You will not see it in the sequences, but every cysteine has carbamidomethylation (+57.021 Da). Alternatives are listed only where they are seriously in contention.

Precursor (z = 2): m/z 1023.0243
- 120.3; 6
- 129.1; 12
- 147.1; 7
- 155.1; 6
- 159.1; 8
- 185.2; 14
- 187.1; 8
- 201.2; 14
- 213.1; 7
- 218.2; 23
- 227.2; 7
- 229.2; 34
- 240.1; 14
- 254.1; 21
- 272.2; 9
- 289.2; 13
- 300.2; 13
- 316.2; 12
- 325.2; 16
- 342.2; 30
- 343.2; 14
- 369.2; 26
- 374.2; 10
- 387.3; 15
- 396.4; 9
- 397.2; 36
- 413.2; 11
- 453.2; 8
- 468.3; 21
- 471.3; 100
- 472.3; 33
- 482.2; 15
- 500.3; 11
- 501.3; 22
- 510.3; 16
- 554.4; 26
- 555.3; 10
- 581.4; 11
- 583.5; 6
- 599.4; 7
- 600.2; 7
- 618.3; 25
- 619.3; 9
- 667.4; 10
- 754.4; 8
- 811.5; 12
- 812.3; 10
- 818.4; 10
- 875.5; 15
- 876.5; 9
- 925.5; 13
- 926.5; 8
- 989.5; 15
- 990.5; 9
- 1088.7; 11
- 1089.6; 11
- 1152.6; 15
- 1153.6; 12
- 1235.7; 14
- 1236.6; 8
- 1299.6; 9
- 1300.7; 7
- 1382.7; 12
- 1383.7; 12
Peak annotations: 147.1 is y1, 218.2 is y2, 374.2 is y4, 471.3 is y5, 618.3 is y6, 818.4 is y8, 989.5 is y10, 1152.6 is y11, 1299.6 is y12, 229.2 is b2, 342.2 is b3, 413.2 is b4, 500.3 is b5, 599.4 is b6, 129.1 is y1-H2O, 300.2 is y3-NH3, 453.2 is y5-H2O, 325.2 is b3-NH3, 482.2 is b5-H2O, 581.4 is b6-H2O, 201.2 is a2 or y2-NH3, 875.5 is y9 or b8-H2O, 120.3 is imm. F, 472.3 is y5 13C, 619.3 is y6 13C, 990.5 is y10 13C, 1300.7 is y12 13C
Assignment: LDLASVFFYNGSIM[Oxidation]PGVAK [99%]
Modifications: oxidation on M14
Molecular formula: C95H145N21O27S
Monoisotopic mass: 2044.0339 Da
Error: +0.0 ppm
Explained intensity: 50%
Backbone bonds with an ion: 14 of 18
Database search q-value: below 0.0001
Protein match: Dihydroxy-acid dehydratase (ilvD, I7FCR6)
Organism: Mycolicibacterium smegmatis
Order not fixed by the main ion series: L1-D2, N10-G11, S12-I13, G16-V17

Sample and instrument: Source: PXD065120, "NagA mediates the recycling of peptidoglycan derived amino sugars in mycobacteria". Sample: Mycolicibacterium smegmatis. The enzyme used for digestion was trypsin. Acquired on Orbitrap Fusion. The fragment scans are low resolution (about ±0.5 m/z).